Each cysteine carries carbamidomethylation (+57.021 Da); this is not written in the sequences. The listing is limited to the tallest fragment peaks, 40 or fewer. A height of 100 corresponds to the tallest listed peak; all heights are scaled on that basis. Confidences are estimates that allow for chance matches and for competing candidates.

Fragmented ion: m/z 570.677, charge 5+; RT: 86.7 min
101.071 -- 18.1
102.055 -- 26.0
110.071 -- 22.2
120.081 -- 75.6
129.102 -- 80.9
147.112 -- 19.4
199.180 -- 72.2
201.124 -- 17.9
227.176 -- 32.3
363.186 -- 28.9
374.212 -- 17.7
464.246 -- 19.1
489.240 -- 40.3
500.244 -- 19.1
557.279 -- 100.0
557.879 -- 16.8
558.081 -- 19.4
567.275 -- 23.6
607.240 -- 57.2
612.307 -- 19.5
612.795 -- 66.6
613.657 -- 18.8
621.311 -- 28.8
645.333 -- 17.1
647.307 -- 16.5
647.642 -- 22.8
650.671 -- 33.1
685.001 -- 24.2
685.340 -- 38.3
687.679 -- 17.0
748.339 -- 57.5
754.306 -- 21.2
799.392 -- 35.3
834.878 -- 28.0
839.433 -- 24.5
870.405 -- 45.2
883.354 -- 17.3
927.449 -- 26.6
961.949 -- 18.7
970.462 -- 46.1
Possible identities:
1. KM[Oxidation]ESDFEQKLQDLQGEKDALHSEK, almost certain, 99%
Modified residues: oxidation on M2; Molecular formula: C120H193N33O45S; Calculated mass: 2848.3549 Da; Bond coverage: 12 of 23; Protein match: Protein diaphanous homolog 1 (DIAPH1, O60610); Taxon: Homo sapiens; Neutral mass: 2848.349 Da
Marked peaks:
101.071 → Q immonium
102.055 → E immonium
110.071 → H immonium
120.081 → F immonium
129.102 → y1-18
147.112 → y1
363.186 → y3
464.246 → y8^2+
500.244 → y4
557.279 → y10^2+
557.879 → parent-64^5+
558.081 → parent-64^5+ iso1
567.275 → parent-17^5+
607.240 → b5
612.307 → y11-18^2+
612.795 → y11-17^2+
613.657 → y16^3+
621.311 → y11^2+
748.339 → b12^2+
754.306 → b6
799.392 → y7
883.354 → b7
961.949 → b16^2+

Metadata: The sample was prepared from Homo sapiens. enzyme=trypsin. The technique used to fragment the peptides was HCD.